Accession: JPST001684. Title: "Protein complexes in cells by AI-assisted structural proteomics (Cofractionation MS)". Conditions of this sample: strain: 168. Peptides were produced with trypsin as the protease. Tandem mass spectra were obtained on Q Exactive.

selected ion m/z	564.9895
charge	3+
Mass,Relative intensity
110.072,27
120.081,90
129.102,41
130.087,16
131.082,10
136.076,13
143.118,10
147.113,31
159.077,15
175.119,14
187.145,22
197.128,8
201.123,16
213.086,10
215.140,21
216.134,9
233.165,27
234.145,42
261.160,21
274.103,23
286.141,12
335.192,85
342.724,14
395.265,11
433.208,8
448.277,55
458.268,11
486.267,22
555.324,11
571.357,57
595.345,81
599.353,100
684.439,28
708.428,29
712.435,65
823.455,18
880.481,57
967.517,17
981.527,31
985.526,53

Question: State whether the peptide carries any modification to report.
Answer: Negative.

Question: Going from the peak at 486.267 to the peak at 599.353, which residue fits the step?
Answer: Difference 113.086, in line with leucine or isoleucine (L/I) (residue mass 113.084).

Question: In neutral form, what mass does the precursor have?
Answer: Taking the proton mass 1.00728 off the m/z and then multiplying by 3 gives 1691.947 Da.

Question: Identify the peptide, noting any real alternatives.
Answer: IDRTLLTGDLFITSK - 0.99

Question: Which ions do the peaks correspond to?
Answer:
120.081: imm(F)
129.102: y1-H2O
130.087: y1-NH3
131.082: int. TG-CO
147.113: y1
159.077: int. TG
187.145: int. TL-CO
197.128: int. TL-H2O
201.123: a2
215.140: int. TL
216.134: y2-H2O
233.165: int. LF-CO
234.145: y2
261.160: int. LF
274.103: int. TGD
286.141: int. GDL
335.192: y3
433.208: int. GDLF
448.277: y4
486.267: b4
571.357: a5
595.345: y5
599.353: b5
684.439: a6
708.428: y6
712.435: b6
823.455: y7
880.481: y8
967.517: b9-H2O
981.527: y9
985.526: b9

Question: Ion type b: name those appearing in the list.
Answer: b4, b5, b6 and b9.